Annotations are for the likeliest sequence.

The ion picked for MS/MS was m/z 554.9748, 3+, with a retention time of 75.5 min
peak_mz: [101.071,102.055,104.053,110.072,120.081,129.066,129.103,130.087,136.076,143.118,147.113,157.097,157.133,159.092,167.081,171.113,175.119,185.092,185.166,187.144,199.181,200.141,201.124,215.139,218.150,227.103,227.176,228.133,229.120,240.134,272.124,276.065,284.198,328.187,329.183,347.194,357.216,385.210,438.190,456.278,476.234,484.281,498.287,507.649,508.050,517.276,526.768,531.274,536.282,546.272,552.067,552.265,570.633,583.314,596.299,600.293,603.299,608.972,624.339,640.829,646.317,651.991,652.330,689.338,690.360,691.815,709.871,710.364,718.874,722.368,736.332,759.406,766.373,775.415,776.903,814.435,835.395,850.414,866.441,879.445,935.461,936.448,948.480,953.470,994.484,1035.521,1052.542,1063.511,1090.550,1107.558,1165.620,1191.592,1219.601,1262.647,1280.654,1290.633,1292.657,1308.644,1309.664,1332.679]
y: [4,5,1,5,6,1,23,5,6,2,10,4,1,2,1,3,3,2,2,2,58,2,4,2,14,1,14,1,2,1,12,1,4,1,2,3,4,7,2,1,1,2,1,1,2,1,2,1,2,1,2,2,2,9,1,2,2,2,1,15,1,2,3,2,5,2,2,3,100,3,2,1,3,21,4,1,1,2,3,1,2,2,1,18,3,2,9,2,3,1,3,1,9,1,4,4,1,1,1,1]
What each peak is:
  147.113 y1 +K
  218.150 y2 +A
  347.194 y3 +E
  476.234 y4 +E
  866.441 y7 +SRF
  953.470 y8 +S
  1052.542 y9 +V
  526.768 y9++
  1165.620 y10 +L
  583.314 y10++
  1280.654 y11 +D
  640.829 y11++
  690.360 y12++ +V
  718.874 y13++ +G
  775.415 y14++ +I
  517.276 y14+++
  227.176 b2 +II
  284.198 b3 +G
  498.287 b5 +VD
  129.103 y1-H2O
  130.087 y1-NH3
  200.141 y2-H2O
  201.124 y2-NH3
  329.183 y3-H2O
  935.461 y8-H2O
  936.448 y8-NH3
  1035.521 y9-NH3
  1262.647 y11-H2O
  709.871 y13-H2O++
  710.364 y13-NH3++
  199.181 a2
  143.118 int IG-CO
  157.097 int GV
  171.113 int IG
  229.120 int DL
  272.124 int GVD
  328.187 int VDL
  385.210 int IGVD
  102.055 imm E
  120.081 imm F
Proposed peptide: IIGVDLVSSRFEEAK (firm, 99%)
PTMs: none | Calculated monoisotopic mass: 1661.8988 Da | Precursor error: +2.2 ppm | Intensity explained: 75% | Residues whose order the peaks leave open: S9-F11

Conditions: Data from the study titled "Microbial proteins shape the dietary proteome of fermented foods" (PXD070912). The sample: material: tempeh; extract: SDS lysate, S-Trap tryptic peptides. Proteolysis was carried out with trypsin. The peptide ions were fragmented by HCD; the mass spectrometer was Orbitrap Exploris 480.